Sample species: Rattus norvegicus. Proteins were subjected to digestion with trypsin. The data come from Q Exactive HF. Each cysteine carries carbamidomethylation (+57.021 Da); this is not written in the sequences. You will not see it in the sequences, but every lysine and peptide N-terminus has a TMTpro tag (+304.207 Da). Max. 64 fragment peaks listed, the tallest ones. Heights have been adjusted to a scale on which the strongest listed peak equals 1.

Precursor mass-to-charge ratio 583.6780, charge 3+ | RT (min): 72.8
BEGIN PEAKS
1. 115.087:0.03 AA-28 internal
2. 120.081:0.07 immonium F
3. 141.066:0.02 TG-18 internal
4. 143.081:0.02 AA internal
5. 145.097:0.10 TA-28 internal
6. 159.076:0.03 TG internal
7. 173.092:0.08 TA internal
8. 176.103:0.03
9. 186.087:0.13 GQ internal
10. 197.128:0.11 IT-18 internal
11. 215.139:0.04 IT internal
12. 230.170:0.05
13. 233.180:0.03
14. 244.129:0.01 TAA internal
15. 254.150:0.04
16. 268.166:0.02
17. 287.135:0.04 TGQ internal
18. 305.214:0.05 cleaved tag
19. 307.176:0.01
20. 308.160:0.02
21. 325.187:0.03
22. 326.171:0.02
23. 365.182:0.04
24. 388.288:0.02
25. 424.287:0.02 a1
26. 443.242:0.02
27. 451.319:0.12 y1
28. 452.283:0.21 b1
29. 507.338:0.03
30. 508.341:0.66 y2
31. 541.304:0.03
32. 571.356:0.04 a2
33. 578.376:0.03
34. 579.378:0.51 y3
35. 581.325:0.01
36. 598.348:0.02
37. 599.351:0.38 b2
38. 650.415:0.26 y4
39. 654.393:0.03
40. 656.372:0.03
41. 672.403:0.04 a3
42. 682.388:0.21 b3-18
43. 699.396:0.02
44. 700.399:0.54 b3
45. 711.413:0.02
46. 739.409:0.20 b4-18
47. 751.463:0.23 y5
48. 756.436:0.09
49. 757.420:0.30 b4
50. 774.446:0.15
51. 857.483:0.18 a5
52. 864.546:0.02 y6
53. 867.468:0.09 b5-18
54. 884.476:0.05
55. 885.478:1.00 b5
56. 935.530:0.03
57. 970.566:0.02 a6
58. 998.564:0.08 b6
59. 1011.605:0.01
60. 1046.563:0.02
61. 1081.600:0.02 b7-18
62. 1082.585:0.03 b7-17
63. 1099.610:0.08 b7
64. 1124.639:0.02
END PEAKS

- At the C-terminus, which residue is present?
  K (lysine).

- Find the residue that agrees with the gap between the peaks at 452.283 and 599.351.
  The gap amounts to 147.068; the matching residue is phenylalanine (F) at residue mass 147.068.

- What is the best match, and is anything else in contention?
  FFTGQITAAGK (confidence 0.99)